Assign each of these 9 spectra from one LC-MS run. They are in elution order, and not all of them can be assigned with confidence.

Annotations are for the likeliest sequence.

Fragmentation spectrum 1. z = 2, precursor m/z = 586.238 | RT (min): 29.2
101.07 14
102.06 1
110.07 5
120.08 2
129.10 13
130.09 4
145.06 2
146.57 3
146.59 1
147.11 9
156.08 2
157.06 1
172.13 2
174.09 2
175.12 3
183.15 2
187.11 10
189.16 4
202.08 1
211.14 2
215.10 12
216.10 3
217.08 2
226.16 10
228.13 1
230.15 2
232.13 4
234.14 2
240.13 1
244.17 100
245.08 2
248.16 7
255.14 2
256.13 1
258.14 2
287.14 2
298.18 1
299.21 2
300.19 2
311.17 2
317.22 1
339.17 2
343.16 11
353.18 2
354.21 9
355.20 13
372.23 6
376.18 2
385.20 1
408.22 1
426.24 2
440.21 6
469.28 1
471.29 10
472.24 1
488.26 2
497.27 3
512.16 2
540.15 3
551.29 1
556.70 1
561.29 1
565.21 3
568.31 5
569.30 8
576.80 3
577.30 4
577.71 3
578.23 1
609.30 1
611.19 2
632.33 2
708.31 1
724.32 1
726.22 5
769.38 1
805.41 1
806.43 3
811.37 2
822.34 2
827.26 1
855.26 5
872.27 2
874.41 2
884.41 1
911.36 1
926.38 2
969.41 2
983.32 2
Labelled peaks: 175.12 y1; 217.08 a2; 926.38 y8; 255.14 y2-NH3; 245.08 b2; 102.06 immonium E; 609.30 y5; 724.32 y6
What it could be:
1) DEDSDSYSPR picked at isotope +1 (prob. 50%)

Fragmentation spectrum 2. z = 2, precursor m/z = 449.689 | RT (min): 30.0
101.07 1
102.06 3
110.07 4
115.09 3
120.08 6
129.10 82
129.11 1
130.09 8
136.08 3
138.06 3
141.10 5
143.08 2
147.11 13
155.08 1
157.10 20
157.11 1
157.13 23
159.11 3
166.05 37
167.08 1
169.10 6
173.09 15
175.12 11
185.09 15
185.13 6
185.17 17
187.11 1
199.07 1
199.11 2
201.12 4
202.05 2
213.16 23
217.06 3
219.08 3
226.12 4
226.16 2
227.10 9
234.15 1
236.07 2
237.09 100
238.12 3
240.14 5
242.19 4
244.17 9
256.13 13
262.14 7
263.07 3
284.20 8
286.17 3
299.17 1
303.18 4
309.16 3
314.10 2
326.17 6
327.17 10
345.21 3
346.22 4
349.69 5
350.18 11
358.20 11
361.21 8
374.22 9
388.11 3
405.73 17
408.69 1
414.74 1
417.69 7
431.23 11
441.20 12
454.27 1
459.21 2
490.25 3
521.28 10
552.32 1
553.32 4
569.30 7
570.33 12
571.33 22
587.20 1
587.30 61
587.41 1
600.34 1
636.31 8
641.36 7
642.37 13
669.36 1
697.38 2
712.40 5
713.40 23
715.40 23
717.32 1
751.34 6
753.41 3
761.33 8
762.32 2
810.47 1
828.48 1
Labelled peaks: 175.12 y1; 521.28 y4; 374.22 y3; 636.31 y5; 417.69 prec-CH4SO++; 120.08 immonium F; 751.34 y6; 303.18 y2; 263.07 b2; 314.10 b3-CH4SO; 101.07 immonium Q; 199.07 b2-CH4SO
What it could be:
1) M[Oxidation]DDFAQR (prob. 90%)
Elemental formula: C36H55N11O14S | Matched intensity: 8% | Taxon: Gallus gallus

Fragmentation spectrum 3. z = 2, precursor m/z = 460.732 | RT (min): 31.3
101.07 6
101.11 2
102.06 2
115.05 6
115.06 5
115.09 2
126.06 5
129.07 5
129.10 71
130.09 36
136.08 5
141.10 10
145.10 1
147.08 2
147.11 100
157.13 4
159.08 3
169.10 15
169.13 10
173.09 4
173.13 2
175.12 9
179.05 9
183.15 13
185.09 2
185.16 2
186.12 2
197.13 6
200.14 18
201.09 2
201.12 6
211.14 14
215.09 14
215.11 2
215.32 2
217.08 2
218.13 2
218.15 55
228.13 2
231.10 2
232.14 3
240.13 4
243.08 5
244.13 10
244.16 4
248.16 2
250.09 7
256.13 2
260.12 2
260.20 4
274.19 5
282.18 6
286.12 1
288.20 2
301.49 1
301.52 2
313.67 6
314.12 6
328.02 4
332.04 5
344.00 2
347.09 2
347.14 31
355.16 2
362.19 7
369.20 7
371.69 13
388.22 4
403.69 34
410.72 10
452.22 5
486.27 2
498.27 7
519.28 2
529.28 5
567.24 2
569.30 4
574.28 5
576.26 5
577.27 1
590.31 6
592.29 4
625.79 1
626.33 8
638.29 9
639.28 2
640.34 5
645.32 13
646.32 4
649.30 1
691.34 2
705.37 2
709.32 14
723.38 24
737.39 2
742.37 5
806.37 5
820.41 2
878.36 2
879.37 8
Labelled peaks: 147.11 y1; 129.10 y1-H2O; 130.09 y1-NH3; 403.69 y8++; 211.14 b2; 709.32 y7; 371.69 y8-CH4SO++; 183.15 a2; 645.32 y7-CH4SO; 638.29 y6; 626.33 b7; 282.18 b3; 452.22 y4; 574.28 y6-CH4SO; 806.37 y8; 569.30 b6; 388.22 y4-CH4SO; 240.13 int(PAA); 567.24 y5; 355.16 y7++; 101.11 immonium K
What it could be:
1) LPAADTGM[Oxidation]K picked at isotope +1 (prob. 98%)
Elemental formula: C38H66N10O14S | Matched intensity: 45% | Taxon: Gallus gallus

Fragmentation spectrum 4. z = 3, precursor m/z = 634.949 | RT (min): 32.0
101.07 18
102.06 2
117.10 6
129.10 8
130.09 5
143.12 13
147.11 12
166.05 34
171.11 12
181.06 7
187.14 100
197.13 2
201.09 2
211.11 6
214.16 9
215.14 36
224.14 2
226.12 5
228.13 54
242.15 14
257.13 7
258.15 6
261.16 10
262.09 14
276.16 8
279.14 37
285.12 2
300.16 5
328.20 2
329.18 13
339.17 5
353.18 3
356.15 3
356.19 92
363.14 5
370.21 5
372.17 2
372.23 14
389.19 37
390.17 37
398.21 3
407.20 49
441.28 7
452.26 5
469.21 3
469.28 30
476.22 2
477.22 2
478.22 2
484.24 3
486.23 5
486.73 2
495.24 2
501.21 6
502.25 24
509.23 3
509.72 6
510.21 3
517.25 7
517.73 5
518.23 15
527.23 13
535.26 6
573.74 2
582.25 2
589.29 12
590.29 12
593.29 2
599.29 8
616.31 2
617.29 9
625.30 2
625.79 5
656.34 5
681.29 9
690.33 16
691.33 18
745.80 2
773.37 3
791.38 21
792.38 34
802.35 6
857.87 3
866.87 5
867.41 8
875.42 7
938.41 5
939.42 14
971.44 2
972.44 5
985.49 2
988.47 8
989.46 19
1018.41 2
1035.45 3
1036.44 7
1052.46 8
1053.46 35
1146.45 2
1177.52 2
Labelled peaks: 101.07 immonium Q; 143.12 a2; 171.11 b2; 147.11 y1; 261.16 y2; 681.29 y13++; 129.10 y1-H2O; 509.72 y9++; 802.35 y15++; 130.09 y1-NH3; 866.87 y16++; 300.16 b3; 857.87 y16-H2O++; 1018.41 y9; 573.74 y11++; 745.80 y14++; 102.06 immonium E
What it could be:
1) VAELESQGAHDSSSEN[Deamidated]NK (prob. 35%)
2) VAELESQGAHDSSSENN[Deamidated]K (prob. 5%)
The site of the modification is ambiguous.

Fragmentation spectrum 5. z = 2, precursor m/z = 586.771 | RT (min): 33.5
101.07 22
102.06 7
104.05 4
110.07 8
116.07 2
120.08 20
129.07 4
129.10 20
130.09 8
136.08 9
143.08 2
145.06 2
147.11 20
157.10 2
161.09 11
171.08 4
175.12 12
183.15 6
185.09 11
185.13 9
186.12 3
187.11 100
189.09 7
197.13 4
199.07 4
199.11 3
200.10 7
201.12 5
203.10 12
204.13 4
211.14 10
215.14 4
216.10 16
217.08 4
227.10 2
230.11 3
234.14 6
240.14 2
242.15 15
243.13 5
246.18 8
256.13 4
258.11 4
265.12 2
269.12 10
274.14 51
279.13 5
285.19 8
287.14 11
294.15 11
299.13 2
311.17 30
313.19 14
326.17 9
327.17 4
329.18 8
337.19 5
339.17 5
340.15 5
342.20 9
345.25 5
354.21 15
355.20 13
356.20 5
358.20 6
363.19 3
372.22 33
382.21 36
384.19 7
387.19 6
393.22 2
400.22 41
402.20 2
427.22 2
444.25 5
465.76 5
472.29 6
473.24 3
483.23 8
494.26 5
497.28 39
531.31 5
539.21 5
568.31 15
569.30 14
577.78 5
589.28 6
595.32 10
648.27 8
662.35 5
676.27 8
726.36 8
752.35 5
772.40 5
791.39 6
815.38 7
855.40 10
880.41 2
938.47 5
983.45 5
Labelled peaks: 101.07 immonium Q; 147.11 y1; 129.10 y1-H2O; 294.15 y2; 161.09 a2; 855.40 y7; 595.32 y5; 483.23 y8-H2O++; 726.36 y6; 130.09 y1-NH3; 102.06 immonium E; 189.09 b2; 791.39 y7-CH4SO; 531.31 y5-CH4SO; 494.26 y4; 662.35 y6-CH4SO; 983.45 y8; 171.08 b2-H2O; 104.05 immonium M; 299.13 b3-H2O; 393.22 y3
What it could be:
1) TSQEMTTVM[Oxidation]K picked at isotope +1 (prob. 90%)
Elemental formula: C46H82N12O19S2 | Matched intensity: 18%

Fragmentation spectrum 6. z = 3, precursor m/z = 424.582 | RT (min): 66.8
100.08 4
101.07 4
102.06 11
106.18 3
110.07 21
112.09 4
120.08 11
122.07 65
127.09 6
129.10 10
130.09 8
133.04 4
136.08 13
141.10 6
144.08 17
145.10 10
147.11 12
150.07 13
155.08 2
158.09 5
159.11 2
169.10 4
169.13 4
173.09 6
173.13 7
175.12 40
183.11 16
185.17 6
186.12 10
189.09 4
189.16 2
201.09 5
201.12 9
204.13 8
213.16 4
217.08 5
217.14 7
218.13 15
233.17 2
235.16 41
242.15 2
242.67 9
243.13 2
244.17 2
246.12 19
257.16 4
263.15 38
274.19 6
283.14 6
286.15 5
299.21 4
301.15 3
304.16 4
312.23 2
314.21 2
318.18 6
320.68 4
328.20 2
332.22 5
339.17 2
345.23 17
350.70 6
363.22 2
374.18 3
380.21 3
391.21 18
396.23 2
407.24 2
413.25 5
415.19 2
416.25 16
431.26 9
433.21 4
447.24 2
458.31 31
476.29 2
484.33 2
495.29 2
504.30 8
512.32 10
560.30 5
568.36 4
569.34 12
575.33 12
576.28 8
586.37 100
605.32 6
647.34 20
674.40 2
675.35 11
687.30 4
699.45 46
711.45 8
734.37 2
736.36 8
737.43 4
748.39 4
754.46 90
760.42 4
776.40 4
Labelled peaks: 647.34 y6; 147.11 y1; 102.06 immonium E; 186.12 y2-H2O; 129.10 y1-H2O; 512.32 b4; 431.26 y4; 204.13 y2; 130.09 y1-NH3; 318.18 y3; 560.30 y5; 413.25 b3; 760.42 y7; 301.15 y3-NH3; 484.33 a4; 396.23 b3-NH3; 495.29 b4-NH3
What it could be:
1) LNK[Carbamidomethyl]VISELNGK (prob. 30%)
2) [Carbamidomethyl]-LNKVISELNGK (prob. 5%)
The site of the modification is ambiguous.

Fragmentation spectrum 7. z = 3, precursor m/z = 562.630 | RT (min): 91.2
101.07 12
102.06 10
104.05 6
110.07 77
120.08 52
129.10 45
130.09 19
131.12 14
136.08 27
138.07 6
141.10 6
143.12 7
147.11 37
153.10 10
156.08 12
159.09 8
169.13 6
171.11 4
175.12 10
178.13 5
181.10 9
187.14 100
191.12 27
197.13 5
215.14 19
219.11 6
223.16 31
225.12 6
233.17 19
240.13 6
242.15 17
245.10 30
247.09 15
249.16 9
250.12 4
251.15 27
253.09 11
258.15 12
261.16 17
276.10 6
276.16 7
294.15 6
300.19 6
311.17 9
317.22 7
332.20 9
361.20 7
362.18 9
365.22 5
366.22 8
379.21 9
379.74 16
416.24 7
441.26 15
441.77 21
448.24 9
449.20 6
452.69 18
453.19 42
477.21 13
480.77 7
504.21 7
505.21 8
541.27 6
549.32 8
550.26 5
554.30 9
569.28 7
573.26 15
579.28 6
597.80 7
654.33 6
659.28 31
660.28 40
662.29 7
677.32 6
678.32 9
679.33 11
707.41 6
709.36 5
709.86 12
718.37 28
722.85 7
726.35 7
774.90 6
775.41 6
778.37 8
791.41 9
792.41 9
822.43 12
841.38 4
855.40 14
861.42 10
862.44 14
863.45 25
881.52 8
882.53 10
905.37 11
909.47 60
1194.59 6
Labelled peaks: 110.07 immonium H; 120.08 immonium F; 129.10 y1-H2O; 147.11 y1; 223.16 a2; 718.37 y12++; 251.15 b2; 130.09 y1-NH3; 855.40 y7; 101.07 immonium Q; 709.86 y12-NH3++; 258.15 y2-H2O; 102.06 immonium E; 379.21 b3; 362.18 b3-NH3; 554.30 b9++; 448.24 y4; 549.32 b5; 726.35 y6; 361.20 b3-H2O; 597.80 y10++; 480.77 b8++; 569.28 y9++; 276.16 y2; 775.41 y13++ isotope; 104.05 immonium M; 579.28 y5; 654.33 y11++; 1194.59 y10; 774.90 y13++; 709.36 y12-H2O++
What it could be:
1) HIQLGPK[Carbamidomethyl]EFMTAEK (prob. 40%)

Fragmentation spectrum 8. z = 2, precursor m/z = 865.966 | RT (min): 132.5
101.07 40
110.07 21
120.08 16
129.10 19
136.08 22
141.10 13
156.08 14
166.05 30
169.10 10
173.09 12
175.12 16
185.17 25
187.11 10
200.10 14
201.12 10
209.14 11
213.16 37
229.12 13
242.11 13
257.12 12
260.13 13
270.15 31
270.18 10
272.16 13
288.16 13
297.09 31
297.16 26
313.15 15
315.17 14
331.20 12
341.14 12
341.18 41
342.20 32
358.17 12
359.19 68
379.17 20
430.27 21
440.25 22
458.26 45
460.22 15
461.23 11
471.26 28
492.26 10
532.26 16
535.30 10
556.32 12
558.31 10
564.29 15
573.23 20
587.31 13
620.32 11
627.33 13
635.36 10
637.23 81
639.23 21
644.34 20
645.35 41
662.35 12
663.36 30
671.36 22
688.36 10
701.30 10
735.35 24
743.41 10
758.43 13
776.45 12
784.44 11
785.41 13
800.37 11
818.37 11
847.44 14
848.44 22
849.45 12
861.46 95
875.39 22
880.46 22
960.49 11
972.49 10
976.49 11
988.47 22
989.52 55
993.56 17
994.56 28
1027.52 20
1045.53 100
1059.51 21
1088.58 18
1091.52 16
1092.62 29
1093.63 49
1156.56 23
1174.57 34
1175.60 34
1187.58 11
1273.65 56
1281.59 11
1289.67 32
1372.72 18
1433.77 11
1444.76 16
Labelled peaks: 861.46 y8; 989.52 y9; 101.07 immonium Q; 213.16 b2; 342.20 b3; 1289.67 y12; 185.17 a2; 1088.58 y10; 120.08 immonium F; 175.12 y1; 564.29 y5; 972.49 y9-NH3
What it could be:
1) LVEVNSVQPSIANFGR picked at isotope +1 (prob. 99%)
Elemental formula: C76H124N22O24 | Matched intensity: 18% | Taxon: Gallus gallus

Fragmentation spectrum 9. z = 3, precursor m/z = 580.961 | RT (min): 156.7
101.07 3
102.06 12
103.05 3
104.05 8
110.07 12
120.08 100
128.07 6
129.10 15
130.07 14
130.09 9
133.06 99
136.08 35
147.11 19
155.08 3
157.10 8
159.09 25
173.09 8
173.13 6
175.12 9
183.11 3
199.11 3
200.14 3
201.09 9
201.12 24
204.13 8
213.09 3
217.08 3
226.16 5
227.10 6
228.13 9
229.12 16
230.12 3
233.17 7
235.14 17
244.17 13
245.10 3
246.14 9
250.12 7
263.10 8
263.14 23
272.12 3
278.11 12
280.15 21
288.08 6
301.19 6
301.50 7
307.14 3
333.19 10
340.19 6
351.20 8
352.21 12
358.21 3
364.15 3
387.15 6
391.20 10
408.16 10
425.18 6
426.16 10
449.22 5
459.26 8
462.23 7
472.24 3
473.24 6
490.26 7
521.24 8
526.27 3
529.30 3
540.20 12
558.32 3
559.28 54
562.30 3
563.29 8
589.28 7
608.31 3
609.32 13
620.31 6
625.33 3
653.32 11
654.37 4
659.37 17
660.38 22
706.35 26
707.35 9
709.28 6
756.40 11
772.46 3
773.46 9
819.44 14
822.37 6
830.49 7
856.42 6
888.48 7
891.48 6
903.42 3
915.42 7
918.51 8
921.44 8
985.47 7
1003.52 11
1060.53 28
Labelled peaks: 120.08 immonium F; 559.28 y5; 136.08 immonium Y; 706.35 y6; 280.15 y5++; 819.44 y7; 102.06 immonium E; 333.19 y3; 408.16 int(PM[Oxidation]Y); 175.12 y1; 201.09 b2; 918.51 y8; 921.44 b8; 104.05 immonium M; 521.24 int(PM[Oxidation]YL); 173.09 a2; 462.23 y4; 709.28 b6; 822.37 b7; 620.31 int(PM[Oxidation]YLV); 903.42 b8-H2O
What it could be:
1) AETPM[Oxidation]YLVIFPEGTR picked at isotope +1 (prob. 99%)
Elemental formula: C79H122N18O24S | Matched intensity: 33% | Taxon: Gallus gallus

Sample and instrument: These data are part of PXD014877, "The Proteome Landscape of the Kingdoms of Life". The sample: organism: Gallus gallus; fraction: high-pH fraction 7. Digestion: trypsin. Mass spectrometer: Q Exactive. Fragmentation method: HCD.